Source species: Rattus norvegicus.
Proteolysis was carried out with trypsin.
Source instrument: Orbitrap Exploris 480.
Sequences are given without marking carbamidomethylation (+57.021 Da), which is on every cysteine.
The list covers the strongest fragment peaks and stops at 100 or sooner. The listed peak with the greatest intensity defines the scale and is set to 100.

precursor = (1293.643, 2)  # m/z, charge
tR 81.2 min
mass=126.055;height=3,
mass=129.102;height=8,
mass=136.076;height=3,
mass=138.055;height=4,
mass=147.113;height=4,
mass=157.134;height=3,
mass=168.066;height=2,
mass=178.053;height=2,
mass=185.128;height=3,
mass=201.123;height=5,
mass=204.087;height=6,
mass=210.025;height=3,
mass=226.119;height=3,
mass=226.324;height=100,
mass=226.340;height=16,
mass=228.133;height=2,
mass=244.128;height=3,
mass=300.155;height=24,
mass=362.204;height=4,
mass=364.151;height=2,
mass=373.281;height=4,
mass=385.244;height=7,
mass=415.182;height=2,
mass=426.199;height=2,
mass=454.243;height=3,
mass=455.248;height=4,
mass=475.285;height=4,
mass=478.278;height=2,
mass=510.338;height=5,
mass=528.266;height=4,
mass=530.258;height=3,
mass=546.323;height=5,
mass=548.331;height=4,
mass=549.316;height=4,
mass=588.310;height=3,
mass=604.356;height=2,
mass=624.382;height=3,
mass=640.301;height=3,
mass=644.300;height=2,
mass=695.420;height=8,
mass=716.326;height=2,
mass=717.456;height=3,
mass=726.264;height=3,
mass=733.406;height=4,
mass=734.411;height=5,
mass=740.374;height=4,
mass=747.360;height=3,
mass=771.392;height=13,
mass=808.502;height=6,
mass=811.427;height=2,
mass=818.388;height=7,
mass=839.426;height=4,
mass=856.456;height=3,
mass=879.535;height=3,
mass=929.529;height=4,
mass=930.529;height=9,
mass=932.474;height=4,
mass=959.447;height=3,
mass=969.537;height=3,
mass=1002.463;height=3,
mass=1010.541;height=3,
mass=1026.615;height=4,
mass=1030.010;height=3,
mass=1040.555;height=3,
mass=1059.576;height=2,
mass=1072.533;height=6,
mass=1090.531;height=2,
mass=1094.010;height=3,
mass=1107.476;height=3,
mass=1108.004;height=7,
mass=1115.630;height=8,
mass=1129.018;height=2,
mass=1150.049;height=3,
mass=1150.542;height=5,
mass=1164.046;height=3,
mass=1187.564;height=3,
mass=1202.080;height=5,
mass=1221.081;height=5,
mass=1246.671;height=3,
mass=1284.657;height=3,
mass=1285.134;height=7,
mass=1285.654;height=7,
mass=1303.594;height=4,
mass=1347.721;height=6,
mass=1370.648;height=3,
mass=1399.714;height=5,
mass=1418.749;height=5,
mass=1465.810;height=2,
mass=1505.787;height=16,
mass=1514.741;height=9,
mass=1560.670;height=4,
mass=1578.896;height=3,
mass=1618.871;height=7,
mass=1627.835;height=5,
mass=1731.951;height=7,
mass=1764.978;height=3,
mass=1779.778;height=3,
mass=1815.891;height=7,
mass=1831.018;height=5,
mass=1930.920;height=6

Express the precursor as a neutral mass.
Applying (m/z − 1.00728) × 2 yields 2585.271 Da.

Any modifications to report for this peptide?
No.

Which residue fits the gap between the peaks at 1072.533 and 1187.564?
The gap equals 115.031 and corresponds to aspartate (D), which has a residue mass of 115.027.

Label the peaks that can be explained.
y1 (147.113); y3 (373.281); y4 (510.338); y5 (624.382); y6 (695.420); y7 (808.502); y8 (879.535); y9 (1026.615); y12 (1399.714); y13 (1514.741); y14 (1627.835); y16 (1815.891); y17 (1930.920); y18++ (1030.010); b2 (185.128); b3 (300.155); b5 (528.266); b7 (771.392); b9 (959.447); b10 (1072.533); b11 (1187.564); b13++ (716.326); b14 (1560.670); b21++ (1164.046); y1-H2O (129.102); a2 (157.134); precursor-NH3++ (1285.134); ADID internal (415.182); NHLI internal (478.278)

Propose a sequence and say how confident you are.
LADIDKDGMLDDEEFALANHLIK (confidence 99%)

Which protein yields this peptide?
EH domain-containing protein 3 (Ehd3, Q8R491), residues 487 to 509.

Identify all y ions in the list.
y1, y3, y4, y5, y6, y7, y8, y9, y12, y13, y14, y16, y17 and y18.

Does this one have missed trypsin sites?
Uncut after K6; total 1.